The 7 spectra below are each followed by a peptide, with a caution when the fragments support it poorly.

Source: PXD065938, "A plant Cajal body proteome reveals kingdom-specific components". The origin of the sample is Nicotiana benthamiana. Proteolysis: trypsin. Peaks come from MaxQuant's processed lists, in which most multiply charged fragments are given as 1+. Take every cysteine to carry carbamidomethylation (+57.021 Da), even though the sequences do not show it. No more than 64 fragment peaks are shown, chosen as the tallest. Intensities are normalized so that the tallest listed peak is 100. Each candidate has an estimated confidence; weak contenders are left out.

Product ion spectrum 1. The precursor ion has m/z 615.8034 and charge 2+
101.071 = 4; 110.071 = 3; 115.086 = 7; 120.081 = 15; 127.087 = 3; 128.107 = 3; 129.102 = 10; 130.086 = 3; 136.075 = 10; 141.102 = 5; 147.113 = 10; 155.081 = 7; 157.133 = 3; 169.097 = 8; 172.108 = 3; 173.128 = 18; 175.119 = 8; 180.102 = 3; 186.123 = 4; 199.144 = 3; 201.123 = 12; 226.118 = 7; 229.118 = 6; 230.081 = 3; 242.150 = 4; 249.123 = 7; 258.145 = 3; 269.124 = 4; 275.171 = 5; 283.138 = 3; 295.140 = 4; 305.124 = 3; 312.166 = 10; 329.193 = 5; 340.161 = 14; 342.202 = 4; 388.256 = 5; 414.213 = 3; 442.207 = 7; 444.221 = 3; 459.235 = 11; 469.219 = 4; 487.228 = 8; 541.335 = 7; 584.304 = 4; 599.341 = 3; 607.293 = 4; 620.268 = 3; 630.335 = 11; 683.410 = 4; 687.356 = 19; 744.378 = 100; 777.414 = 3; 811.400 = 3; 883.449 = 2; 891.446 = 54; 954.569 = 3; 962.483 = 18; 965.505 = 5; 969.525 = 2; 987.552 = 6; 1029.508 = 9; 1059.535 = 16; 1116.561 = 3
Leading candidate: GGGPAFGGPGFGPR
Conf.: secure
What each peak is:
101.071 = 4 (?); 110.071 = 3 (?); 115.086 = 7 (?); 120.081 = 15 (Imm-F); 127.087 = 3 (GP-CO internal); 128.107 = 3 (?); 129.102 = 10 (?); 130.086 = 3 (?); 136.075 = 10 (?); 141.102 = 5 (PA-CO internal); 147.113 = 10 (?); 155.081 = 7 (GP internal); 157.133 = 3 (?); 169.097 = 8 (PA internal); 172.108 = 3 (?); 173.128 = 18 (?); 175.119 = 8 (y1); 180.102 = 3 (?); 186.123 = 4 (?); 199.144 = 3 (?); 201.123 = 12 (?); 226.118 = 7 (GPA internal); 229.118 = 6 (?); 230.081 = 3 (?); 242.150 = 4 (?); 249.123 = 7 (?); 258.145 = 3 (?); 269.124 = 4 (b4); 275.171 = 5 (?); 283.138 = 3 (GGPA internal); 295.140 = 4 (?); 305.124 = 3 (?); 312.166 = 10 (y3-NH3); 329.193 = 5 (y3); 340.161 = 14 (b5); 342.202 = 4 (?); 388.256 = 5 (?); 414.213 = 3 (?); 442.207 = 7 (?); 444.221 = 3 (?); 459.235 = 11 (y4-NH3); 469.219 = 4 (b6-H2O); 487.228 = 8 (b6); 541.335 = 7 (?); 584.304 = 4 (?); 599.341 = 3 (?); 607.293 = 4 (p-NH3++); 620.268 = 3 (?); 630.335 = 11 (y6); 683.410 = 4 (?); 687.356 = 19 (y7); 744.378 = 100 (y8); 777.414 = 3 (?); 811.400 = 3 (?); 883.449 = 2 (?); 891.446 = 54 (y9); 954.569 = 3 (?); 962.483 = 18 (y10); 965.505 = 5 (?); 969.525 = 2 (?); 987.552 = 6 (?); 1029.508 = 9 (?); 1059.535 = 16 (y11); 1116.561 = 3 (y12)

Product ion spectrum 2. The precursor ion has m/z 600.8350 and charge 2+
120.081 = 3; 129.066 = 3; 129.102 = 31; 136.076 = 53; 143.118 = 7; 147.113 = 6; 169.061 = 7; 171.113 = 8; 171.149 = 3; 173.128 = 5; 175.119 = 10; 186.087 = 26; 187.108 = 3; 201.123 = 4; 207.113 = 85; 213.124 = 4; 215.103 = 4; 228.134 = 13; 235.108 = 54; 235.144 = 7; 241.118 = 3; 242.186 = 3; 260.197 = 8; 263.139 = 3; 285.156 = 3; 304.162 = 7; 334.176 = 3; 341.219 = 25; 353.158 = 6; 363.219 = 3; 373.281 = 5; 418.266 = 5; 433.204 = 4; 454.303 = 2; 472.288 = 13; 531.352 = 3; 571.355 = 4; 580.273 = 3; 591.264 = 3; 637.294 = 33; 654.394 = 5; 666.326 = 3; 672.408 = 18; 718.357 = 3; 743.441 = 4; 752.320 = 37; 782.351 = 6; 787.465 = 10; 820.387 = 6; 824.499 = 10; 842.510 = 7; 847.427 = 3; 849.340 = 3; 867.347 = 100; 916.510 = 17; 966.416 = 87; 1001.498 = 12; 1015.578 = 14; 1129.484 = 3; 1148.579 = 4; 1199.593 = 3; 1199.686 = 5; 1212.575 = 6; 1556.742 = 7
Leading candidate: GQVENAAITAVK
Conf.: favoured
What each peak is:
120.081 = 3 (?); 129.066 = 3 (?); 129.102 = 31 (y1-H2O); 136.076 = 53 (?); 143.118 = 7 (?); 147.113 = 6 (y1); 169.061 = 7 (b2-NH3); 171.113 = 8 (?); 171.149 = 3 (?); 173.128 = 5 (?); 175.119 = 10 (?); 186.087 = 26 (b2); 187.108 = 3 (?); 201.123 = 4 (?); 207.113 = 85 (?); 213.124 = 4 (?); 215.103 = 4 (?); 228.134 = 13 (?); 235.108 = 54 (?); 235.144 = 7 (?); 241.118 = 3 (?); 242.186 = 3 (?); 260.197 = 8 (?); 263.139 = 3 (?); 285.156 = 3 (b3); 304.162 = 7 (?); 334.176 = 3 (?); 341.219 = 25 (?); 353.158 = 6 (?); 363.219 = 3 (?); 373.281 = 5 (?); 418.266 = 5 (y4); 433.204 = 4 (?); 454.303 = 2 (?); 472.288 = 13 (?); 531.352 = 3 (y5); 571.355 = 4 (?); 580.273 = 3 (?); 591.264 = 3 (?); 637.294 = 33 (?); 654.394 = 5 (?); 666.326 = 3 (?); 672.408 = 18 (?); 718.357 = 3 (?); 743.441 = 4 (?); 752.320 = 37 (?); 782.351 = 6 (?); 787.465 = 10 (y8); 820.387 = 6 (?); 824.499 = 10 (?); 842.510 = 7 (?); 847.427 = 3 (?); 849.340 = 3 (?); 867.347 = 100 (?); 916.510 = 17 (y9); 966.416 = 87 (?); 1001.498 = 12 (?); 1015.578 = 14 (y10); 1129.484 = 3 (?); 1148.579 = 4 (?); 1199.593 = 3 (?); 1199.686 = 5 (?); 1212.575 = 6 (?); 1556.742 = 7 (?)

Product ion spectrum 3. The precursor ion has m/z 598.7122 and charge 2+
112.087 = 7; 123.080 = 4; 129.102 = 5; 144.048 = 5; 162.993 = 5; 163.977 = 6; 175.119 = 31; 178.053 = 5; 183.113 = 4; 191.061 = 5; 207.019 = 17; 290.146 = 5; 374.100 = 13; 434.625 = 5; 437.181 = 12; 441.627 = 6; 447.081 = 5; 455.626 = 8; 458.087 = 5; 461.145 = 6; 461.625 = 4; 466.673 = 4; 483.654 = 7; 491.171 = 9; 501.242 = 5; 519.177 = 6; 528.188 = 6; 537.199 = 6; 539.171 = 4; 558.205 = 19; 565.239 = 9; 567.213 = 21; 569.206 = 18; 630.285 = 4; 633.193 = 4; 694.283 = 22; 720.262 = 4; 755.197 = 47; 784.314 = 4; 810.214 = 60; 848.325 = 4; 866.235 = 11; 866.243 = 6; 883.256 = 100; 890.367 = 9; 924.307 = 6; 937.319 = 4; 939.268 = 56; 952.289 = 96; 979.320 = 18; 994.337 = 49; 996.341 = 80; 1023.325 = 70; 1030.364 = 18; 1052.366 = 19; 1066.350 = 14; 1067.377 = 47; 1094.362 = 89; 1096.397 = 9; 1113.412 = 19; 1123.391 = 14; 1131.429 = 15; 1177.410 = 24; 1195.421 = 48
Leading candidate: unassigned

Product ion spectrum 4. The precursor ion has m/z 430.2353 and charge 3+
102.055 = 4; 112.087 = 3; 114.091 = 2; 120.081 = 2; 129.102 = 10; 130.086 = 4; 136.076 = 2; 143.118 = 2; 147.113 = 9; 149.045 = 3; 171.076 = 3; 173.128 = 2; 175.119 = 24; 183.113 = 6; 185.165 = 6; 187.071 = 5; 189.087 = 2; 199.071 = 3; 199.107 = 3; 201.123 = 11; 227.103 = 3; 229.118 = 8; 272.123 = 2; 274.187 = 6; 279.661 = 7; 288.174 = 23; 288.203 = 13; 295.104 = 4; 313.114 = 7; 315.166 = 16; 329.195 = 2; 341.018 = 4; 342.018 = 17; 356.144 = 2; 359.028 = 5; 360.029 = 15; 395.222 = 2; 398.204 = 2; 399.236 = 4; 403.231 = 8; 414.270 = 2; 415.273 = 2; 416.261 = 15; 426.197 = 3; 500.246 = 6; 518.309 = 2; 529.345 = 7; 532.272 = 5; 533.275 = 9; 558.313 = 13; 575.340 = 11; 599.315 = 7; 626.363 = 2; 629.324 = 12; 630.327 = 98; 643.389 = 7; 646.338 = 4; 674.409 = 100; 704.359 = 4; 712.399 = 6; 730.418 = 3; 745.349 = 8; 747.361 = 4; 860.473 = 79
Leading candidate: none found

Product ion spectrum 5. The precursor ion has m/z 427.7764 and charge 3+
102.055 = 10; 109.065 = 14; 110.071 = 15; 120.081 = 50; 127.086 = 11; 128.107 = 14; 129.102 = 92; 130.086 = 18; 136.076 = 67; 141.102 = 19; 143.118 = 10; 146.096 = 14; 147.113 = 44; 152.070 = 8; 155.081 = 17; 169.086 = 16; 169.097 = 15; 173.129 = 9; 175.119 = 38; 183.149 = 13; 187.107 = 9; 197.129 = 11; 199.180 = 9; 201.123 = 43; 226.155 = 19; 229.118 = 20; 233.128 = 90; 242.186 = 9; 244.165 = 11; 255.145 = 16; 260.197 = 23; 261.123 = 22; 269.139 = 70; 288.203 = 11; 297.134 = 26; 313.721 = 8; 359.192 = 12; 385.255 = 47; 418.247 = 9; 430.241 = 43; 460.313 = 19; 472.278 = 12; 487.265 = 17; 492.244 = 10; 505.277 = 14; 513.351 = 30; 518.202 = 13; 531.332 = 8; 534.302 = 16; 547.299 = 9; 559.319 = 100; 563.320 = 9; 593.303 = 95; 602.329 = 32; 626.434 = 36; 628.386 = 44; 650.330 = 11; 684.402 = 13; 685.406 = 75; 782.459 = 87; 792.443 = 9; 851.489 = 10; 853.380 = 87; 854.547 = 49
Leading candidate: not identified

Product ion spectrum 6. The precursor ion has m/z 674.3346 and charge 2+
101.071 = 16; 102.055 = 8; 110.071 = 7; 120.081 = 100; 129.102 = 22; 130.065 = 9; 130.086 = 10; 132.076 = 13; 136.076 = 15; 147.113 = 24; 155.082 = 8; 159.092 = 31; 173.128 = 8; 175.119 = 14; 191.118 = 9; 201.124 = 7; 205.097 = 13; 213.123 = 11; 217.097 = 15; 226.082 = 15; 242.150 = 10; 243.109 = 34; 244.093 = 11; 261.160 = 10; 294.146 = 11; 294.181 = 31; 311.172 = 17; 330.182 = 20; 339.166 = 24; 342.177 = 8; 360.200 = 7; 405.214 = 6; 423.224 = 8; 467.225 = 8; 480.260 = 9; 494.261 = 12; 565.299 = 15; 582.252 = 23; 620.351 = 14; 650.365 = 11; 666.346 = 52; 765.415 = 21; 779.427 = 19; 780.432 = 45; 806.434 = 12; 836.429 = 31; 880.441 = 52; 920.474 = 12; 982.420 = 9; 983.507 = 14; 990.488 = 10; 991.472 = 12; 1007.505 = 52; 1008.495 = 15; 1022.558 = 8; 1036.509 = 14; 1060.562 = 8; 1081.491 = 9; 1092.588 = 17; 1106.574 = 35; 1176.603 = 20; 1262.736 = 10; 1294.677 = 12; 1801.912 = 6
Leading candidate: no reliable match

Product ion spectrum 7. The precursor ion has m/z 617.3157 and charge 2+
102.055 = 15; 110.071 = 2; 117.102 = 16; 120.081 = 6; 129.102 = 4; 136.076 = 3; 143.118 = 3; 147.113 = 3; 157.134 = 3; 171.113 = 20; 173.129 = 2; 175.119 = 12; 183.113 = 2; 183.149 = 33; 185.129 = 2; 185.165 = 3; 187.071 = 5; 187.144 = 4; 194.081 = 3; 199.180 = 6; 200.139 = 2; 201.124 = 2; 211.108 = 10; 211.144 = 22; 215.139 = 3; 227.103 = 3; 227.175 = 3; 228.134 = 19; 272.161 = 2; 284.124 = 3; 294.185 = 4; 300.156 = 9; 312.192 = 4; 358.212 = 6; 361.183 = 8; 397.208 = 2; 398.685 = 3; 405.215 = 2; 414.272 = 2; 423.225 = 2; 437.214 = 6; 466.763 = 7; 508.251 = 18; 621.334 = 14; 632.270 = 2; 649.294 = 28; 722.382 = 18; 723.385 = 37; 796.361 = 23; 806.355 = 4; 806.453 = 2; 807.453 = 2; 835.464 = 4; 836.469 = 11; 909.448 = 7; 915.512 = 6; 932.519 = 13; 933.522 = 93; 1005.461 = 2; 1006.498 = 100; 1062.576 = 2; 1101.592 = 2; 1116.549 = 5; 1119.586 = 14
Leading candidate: VQPLFPDFDR
Conf.: probable
What each peak is:
102.055 = 15 (?); 110.071 = 2 (?); 117.102 = 16 (?); 120.081 = 6 (Imm-F); 129.102 = 4 (?); 136.076 = 3 (?); 143.118 = 3 (?); 147.113 = 3 (?); 157.134 = 3 (?); 171.113 = 20 (?); 173.129 = 2 (?); 175.119 = 12 (y1); 183.113 = 2 (?); 183.149 = 33 (?); 185.129 = 2 (?); 185.165 = 3 (?); 187.071 = 5 (?); 187.144 = 4 (?); 194.081 = 3 (?); 199.180 = 6 (?); 200.139 = 2 (a2); 201.124 = 2 (?); 211.108 = 10 (b2-NH3); 211.144 = 22 (?); 215.139 = 3 (?); 227.103 = 3 (?); 227.175 = 3 (?); 228.134 = 19 (b2); 272.161 = 2 (?); 284.124 = 3 (?); 294.185 = 4 (?); 300.156 = 9 (?); 312.192 = 4 (?); 358.212 = 6 (PLF internal); 361.183 = 8 (?); 397.208 = 2 (?); 398.685 = 3 (y6++); 405.215 = 2 (?); 414.272 = 2 (?); 423.225 = 2 (?); 437.214 = 6 (y3); 466.763 = 7 (?); 508.251 = 18 (?); 621.334 = 14 (?); 632.270 = 2 (y5-NH3); 649.294 = 28 (y5); 722.382 = 18 (?); 723.385 = 37 (?); 796.361 = 23 (y6); 806.355 = 4 (?); 806.453 = 2 (?); 807.453 = 2 (?); 835.464 = 4 (?); 836.469 = 11 (?); 909.448 = 7 (y7); 915.512 = 6 (?); 932.519 = 13 (?); 933.522 = 93 (?); 1005.461 = 2 (?); 1006.498 = 100 (y8); 1062.576 = 2 (?); 1101.592 = 2 (?); 1116.549 = 5 (y9-H2O); 1119.586 = 14 (?)